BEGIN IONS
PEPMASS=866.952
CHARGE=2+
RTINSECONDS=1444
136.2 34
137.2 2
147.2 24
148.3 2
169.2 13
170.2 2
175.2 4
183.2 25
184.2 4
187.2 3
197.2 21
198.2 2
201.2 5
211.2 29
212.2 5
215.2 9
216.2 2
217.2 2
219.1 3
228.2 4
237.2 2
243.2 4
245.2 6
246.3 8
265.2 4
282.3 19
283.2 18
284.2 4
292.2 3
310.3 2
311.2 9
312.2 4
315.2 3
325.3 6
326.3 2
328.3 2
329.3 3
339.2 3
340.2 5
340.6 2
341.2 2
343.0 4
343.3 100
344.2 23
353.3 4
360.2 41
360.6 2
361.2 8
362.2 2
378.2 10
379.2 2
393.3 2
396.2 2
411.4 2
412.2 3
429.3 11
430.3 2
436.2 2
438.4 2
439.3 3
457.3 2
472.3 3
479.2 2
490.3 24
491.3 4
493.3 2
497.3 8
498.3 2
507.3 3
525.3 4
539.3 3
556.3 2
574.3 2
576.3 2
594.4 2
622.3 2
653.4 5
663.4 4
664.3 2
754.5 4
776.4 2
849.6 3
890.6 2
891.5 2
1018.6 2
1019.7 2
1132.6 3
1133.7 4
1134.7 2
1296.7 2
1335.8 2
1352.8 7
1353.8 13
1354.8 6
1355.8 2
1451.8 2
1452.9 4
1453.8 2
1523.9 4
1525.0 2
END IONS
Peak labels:
  175.2 y1
  576.3 y5
  663.4 y6
  890.6 y8
  1132.6 y10
  1352.8 y12
  211.2 b2
  282.3 b3
  343.3 y3-18
  472.3 y4-17
  183.2 a2
  353.3 a4
  136.2 Imm-Y
  664.3 y6+i
Shortlist: {"PLAVGYNQNLSSQSVR": "almost certain, 99%"}
Modifications: none
Calculated monoisotopic mass: 1731.8904 Da
Bonds covered: 8 of 15
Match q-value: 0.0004
Source protein: Nucleoporin NUP35 (LOC412835, A0A7M7MM69)
Order not fixed by the main ion series: P1-L2, G5-Y6, N7-Q8, N9-L10, S12-V15

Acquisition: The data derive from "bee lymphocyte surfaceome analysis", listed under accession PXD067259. Sample: Apis mellifera. The sample: material: hemocytes; extract: cell-surface tryptic shaving peptides. The enzyme used for digestion was trypsin. The mass spectrometer used was Orbitrap Exploris 240, with HCD as the fragmentation method. Fragment tolerance: 0.5 m/z.